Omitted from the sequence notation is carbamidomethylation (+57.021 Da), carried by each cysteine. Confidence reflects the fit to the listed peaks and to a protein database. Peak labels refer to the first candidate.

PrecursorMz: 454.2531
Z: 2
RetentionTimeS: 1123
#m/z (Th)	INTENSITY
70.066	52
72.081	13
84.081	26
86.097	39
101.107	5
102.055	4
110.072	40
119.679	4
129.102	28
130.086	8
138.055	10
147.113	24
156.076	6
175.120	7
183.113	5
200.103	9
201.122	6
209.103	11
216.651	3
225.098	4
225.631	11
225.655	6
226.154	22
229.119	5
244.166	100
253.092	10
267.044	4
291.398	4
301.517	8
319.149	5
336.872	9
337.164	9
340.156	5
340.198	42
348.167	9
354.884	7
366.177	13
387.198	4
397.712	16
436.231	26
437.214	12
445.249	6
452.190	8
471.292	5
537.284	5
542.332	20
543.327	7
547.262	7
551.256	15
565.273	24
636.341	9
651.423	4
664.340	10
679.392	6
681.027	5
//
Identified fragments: 147.113 y1, 244.166 y2, 471.292 y4, 542.332 y5, 679.392 y6, 340.198 y6++, 397.712 y7++, 229.119 b2, 366.177 b3, 437.214 b4, 565.273 b5, 664.340 b6, 129.102 y1-H2O, 130.086 y1-NH3, 226.154 y2-H2O, 348.167 b3-H2O, 547.262 b5-H2O, 201.122 a2, 445.249 precursor-H2O++, 200.103 int AQ, 209.103 int HA, 225.098 int DH-CO, 253.092 int DH, 337.164 int HAQ, 436.231 int HAQV, 452.190 int DHAQ, 70.066 immonium P, 72.081 immonium V, 84.081 immonium K-NH3, 86.097 immonium L/I, 101.107 immonium K, 110.072 immonium H
Hits: {"LDHAQVPK": "99%"}
PTMs: none
Formula: C40H66N12O12
Intensity explained: 81%
Taxon: Streptomyces peucetius
Observed mass: 906.492 Da
Stretches of unproven order: none

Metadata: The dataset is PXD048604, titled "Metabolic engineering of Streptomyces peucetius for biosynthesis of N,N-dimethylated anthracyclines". Species: Streptomyces peucetius subsp. caesius. Digestion protease: trypsin. The mass spectrometer used was Q Exactive HF, with HCD as the fragmentation method.